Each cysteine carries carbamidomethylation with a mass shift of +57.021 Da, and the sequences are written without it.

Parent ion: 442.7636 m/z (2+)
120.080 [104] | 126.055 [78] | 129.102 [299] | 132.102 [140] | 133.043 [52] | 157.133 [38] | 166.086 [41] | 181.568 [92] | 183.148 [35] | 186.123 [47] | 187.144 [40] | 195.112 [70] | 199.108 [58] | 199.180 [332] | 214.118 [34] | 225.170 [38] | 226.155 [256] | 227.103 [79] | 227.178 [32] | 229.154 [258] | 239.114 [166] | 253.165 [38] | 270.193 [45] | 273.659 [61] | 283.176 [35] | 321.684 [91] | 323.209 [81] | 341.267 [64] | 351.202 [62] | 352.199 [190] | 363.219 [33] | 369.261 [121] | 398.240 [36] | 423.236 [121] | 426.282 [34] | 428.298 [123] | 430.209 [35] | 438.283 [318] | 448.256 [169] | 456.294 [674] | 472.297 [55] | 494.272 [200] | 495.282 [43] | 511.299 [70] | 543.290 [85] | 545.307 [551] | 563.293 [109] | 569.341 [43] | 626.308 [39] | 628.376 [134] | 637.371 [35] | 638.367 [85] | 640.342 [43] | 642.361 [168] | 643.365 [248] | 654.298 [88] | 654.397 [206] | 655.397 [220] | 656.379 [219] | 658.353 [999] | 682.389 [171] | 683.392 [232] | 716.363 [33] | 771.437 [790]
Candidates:
* ILGRESPL | 98%
Mods: none | Chemical formula: C39H69N11O12 | Calculated mass: 883.5127 Da | Share of listed intensity explained: 32% | Cleavages seen: 5 of 7 | Protein's organism: Homo sapiens | Measured neutral mass: 883.513 Da
Assignments: y1 at 132.102, a2 at 199.180, b2 at 227.178, y2 at 229.154, b5 at 569.341, a6 at 628.376, b6-18 at 638.367, y6-18 at 640.342, b6 at 656.379, y6 at 658.353, y7 at 771.437
Probably mixed in: RLVSPEPPPKGF, charge 3, m/z 441.92; its peaks: y1 at 166.086, b2 at 270.193, y3 at 351.202, b3 at 369.261, y4 at 448.256, b4 at 456.294, y5 at 545.307, y6 at 642.361, b6 at 682.389

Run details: The specimen is from Homo sapiens. Proteolysis was carried out with chymotrypsin. Data were collected with HCD fragmentation on Orbitrap Eclipse.